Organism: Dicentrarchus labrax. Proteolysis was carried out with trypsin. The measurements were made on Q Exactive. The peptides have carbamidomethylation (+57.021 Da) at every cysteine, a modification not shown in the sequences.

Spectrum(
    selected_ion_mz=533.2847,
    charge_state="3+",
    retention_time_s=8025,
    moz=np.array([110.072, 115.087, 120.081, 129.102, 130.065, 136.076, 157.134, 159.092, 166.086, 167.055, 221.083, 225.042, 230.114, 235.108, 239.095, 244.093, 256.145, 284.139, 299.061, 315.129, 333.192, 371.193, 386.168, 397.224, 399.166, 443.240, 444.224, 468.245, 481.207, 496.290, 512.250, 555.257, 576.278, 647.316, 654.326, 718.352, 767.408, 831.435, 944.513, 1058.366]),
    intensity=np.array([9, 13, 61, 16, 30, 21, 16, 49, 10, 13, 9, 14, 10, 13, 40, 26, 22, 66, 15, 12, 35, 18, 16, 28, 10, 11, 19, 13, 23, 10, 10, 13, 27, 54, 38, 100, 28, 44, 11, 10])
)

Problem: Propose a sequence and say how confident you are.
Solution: VGVDPWIIAADQWK - 99%

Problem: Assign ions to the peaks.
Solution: 129.102 [a2] | 159.092 [imm. W] | 244.093 [internal DQ] | 256.145 [internal PW-CO] | 284.139 [internal PW] | 315.129 [internal ADQ] | 333.192 [y2] | 371.193 [b4] | 386.168 [internal AADQ] | 397.224 [internal PWI] | 399.166 [internal DPW] | 443.240 [y3-H2O] | 444.224 [y3-NH3] | 468.245 [b5] | 512.250 [internal DPWI] | 576.278 [y4] | 647.316 [y5] | 654.326 [b6] | 718.352 [y6] | 767.408 [b7] | 831.435 [y7] | 944.513 [y8]